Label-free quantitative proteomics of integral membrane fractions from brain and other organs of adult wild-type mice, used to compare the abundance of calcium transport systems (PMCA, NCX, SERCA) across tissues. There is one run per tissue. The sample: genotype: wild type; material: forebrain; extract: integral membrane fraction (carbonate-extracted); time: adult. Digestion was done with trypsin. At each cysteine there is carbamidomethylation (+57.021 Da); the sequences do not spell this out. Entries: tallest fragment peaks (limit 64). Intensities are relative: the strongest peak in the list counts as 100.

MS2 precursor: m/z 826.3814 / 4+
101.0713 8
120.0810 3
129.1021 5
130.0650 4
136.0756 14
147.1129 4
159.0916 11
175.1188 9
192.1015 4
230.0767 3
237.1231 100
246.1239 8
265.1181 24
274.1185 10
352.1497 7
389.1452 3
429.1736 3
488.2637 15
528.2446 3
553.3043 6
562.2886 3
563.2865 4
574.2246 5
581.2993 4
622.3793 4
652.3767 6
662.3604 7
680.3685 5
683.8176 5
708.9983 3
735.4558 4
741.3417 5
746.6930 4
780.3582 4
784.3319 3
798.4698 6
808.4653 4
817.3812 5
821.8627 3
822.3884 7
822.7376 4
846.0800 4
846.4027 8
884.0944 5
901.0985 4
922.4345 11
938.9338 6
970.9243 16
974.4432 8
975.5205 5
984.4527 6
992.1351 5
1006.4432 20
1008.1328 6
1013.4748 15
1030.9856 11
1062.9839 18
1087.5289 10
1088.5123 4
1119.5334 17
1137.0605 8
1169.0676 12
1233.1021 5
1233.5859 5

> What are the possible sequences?
TYSWDNAQVILAGNKCDM(+15.99)EDERVVSTER
Probability: 99%

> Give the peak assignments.
101.0713 imm. Q, 136.0756 imm. Y, 159.0916 imm. W, 175.1188 y1, 230.0767 internal-DN, 237.1231 a2, 246.1239 internal-SW-CO, 265.1181 b2, 274.1185 internal-SW, 352.1497 b3, 389.1452 internal-SWD, 429.1736 internal-DNAQ, 488.2637 y8++, 683.8176 y11++, 708.9983 y18+++, 741.3417 y12++, 746.6930 y19+++, 822.3884 y21+++, 846.0800 y22+++, 884.0944 y23+++, 922.4345 y24+++, 938.9338 y16-CH4SO++, 970.9243 y16++, 974.4432 y17-CH4SO++, 975.5205 y8, 984.4527 y25+++, 1006.4432 y17++, 1013.4748 y26+++, 1030.9856 y18-CH4SO++, 1062.9839 y18++, 1087.5289 y19-CH4SO++, 1119.5334 y19++, 1137.0605 y20-CH4SO++, 1169.0676 y20++, 1233.1021 y21++

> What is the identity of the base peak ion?
You are looking at a2 at m/z 237.1231, which corresponds to the first 2 residues (TY), charge 1+, minus CO.

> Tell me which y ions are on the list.
y1, y8, y11, y12, y16, y17, y18, y19, y20, y21, y22, y23, y24, y25 and y26.

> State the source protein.
Ras-related protein Rab-3C (Rab3c, P62823), residues 130 to 157.